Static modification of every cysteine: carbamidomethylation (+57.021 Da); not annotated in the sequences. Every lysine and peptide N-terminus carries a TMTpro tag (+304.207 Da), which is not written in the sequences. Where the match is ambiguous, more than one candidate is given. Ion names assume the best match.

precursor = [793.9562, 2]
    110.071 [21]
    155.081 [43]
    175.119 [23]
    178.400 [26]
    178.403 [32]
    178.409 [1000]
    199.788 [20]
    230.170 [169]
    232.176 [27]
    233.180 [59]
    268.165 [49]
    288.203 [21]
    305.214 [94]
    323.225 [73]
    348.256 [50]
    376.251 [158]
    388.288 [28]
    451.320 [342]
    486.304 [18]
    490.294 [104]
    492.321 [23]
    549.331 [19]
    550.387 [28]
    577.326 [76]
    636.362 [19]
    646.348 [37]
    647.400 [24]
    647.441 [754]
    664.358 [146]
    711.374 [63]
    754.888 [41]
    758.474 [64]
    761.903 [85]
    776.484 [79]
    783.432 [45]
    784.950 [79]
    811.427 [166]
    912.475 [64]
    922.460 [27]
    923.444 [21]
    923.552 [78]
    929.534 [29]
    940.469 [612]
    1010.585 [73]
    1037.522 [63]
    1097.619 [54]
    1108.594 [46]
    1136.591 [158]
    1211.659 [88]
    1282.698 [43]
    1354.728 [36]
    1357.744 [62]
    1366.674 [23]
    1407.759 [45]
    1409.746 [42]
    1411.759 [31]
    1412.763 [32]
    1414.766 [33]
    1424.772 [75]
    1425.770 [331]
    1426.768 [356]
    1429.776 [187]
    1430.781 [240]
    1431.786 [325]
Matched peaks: y(1) +K 451.320, y(2) +V 550.387, y(3) +P 647.441, y(4) +E 776.484, y(5) +F 923.552, y(6) +S 1010.585, y(7) +S 1097.619, y(8) +N 1211.659, b(1) +A 376.251, b(2) +N 490.294, b(3) +S 577.326, b(4) +S 664.358, b(5) +F 811.427, b(6) +E 940.469, b(7) +P 1037.522, b(8) +V 1136.591, y(4)-H2O 758.474, b(4)-H2O 646.348, b(6)-H2O 922.460, b(6)-NH3 923.444, a(1) 348.256, a(3) 549.331, a(4) 636.362, a(5) 783.432, a(6) 912.475, a(8) 1108.594, p-H2O 2+ 784.950, cleaved tag 305.214
Match: ANSSFEPVK (prob. 0.99)
Chemical formula: C59[13C]14H117N13[15N]4O21 | Monoisotopic mass: 1585.8961 Da | Neutral mass: 1585.898 Da | Cleavage: one end was not made by the enzyme

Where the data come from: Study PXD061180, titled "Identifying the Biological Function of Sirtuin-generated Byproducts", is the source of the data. Sample organism: Homo sapiens. Digested with trypsin. The spectra come from Orbitrap Fusion Lumos, and fragmentation was by HCD.